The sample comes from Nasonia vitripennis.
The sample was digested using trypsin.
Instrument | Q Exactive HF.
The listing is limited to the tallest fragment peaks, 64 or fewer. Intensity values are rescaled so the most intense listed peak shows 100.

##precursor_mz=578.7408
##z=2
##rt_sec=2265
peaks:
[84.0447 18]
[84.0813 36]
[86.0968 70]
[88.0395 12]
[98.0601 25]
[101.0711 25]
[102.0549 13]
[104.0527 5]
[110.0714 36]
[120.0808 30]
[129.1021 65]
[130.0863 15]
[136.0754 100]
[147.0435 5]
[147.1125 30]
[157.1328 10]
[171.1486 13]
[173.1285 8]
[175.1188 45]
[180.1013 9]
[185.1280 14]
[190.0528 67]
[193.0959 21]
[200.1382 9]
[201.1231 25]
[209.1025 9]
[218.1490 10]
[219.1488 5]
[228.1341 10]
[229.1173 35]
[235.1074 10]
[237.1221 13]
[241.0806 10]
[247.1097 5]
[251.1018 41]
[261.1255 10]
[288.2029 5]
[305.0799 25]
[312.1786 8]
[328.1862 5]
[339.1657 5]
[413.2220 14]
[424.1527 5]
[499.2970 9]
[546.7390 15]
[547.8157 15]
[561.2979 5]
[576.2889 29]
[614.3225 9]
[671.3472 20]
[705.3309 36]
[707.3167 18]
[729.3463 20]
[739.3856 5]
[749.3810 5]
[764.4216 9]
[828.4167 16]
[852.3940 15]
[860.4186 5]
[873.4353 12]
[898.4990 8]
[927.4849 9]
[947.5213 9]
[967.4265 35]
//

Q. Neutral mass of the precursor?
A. Result 1155.467 Da; calc: (m/z − 1.00728) × 2.

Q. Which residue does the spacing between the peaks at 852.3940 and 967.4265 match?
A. Measured gap 115.0325 versus residue mass 115.0269: a match to aspartate (D).

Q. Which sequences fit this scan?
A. (ac)-M(ox)DFEYTHR
Match confidence: secure

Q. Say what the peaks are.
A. 84.04: immonium E-H2O | 88.04: immonium D | 102.05: immonium E | 104.05: immonium M | 110.07: immonium H | 120.08: immonium F | 136.08: immonium Y | 175.12: y1+ | 190.05: b1+ | 241.08: b2-CH4SO+ | 305.08: b2+ | 312.18: y2+ | 413.22: y3+ | 424.15: a3+ | 546.74: precursor-CH4SO++ | 576.29: y4+ | 705.33: y5+ | 852.39: y6+ | 967.43: y7+
Likely interfering peptide: VEVVDDAPGVR, 2+, precursor 578.31. Ions: 229.12: b2+ | 328.19: b3+ | 499.30: y5+ | 614.32: y6+ | 828.42: y8+ | 927.48: y9+